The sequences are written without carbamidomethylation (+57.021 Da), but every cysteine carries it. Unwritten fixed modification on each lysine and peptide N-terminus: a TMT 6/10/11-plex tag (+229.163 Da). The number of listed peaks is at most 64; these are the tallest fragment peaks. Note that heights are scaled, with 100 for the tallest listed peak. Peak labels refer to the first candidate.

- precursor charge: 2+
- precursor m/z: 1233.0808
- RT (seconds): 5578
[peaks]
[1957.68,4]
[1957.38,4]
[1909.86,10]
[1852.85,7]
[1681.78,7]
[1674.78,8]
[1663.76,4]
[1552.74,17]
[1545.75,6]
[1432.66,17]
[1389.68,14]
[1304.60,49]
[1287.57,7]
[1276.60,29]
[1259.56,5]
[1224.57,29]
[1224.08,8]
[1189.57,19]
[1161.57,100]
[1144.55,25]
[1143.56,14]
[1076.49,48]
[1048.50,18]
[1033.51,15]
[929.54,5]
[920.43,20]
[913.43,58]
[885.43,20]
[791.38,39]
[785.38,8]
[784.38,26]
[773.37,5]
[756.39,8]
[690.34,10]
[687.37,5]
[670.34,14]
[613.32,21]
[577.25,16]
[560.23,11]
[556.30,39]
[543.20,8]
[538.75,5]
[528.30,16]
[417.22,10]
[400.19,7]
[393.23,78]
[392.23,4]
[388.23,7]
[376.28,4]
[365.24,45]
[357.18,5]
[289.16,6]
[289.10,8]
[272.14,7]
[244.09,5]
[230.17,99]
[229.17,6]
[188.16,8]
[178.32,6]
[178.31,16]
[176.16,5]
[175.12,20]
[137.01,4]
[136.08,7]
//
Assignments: Y immonium 136.08 | y(1) 175.12 | tag ion 230.17 | internal NE 244.09 | y(2)-NH3 272.14 | internal CQ 289.10 | y(2) 289.16 | internal IDQ 357.18 | a(1) 365.24 | b(1) 393.23 | y(3)-NH3 400.19 | y(3) 417.22 | a(2) 528.30 | b(2) 556.30 | y(4)-NH3 560.23 | y(4) 577.25 | b(3) 613.32 | b(4) 670.34 | y(5) 690.34 | a(5) 756.39 | y(6)-H2O 773.37 | b(5) 784.38 | y(6) 791.38 | a(6) 885.43 | b(6) 913.43 | y(7) 920.43 | y(8) 1033.51 | a(7) 1048.50 | b(7) 1076.49 | y(9)-H2O 1143.56 | y(9)-NH3 1144.55 | y(9) 1161.57 | b(8) 1189.57 | precursor-H2O 2+ 1224.08 | precursor-NH3 2+ 1224.57 | y(10)-NH3 1259.56 | y(10) 1276.60 | b(9)-NH3 1287.57 | b(9) 1304.60 | y(11) 1389.68 | b(10) 1432.66 | b(11) 1545.75 | y(12) 1552.74 | y(13)-H2O 1663.76 | b(12) 1674.78 | y(13) 1681.78 | y(15) 1852.85 | y(16) 1909.86
Ranked matches:
* YYGGNEYIDQLETLCQNR, firm
PTMs: only the fixed ones; Chemical formula: C104[13C]4H162N27[15N]O36S; Precursor mass error: -2.5 ppm; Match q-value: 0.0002

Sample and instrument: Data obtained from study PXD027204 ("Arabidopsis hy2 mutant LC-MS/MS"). The sample material stems from Arabidopsis thaliana. The sample: strain: Col-4; material: seedlings; genotype: wild type; medium: half-strength Murashige and Skoog, 1% sucrose, agar; fraction: 5. Protease for the digest: trypsin. Instrument: Orbitrap Fusion Lumos (fragmentation by HCD).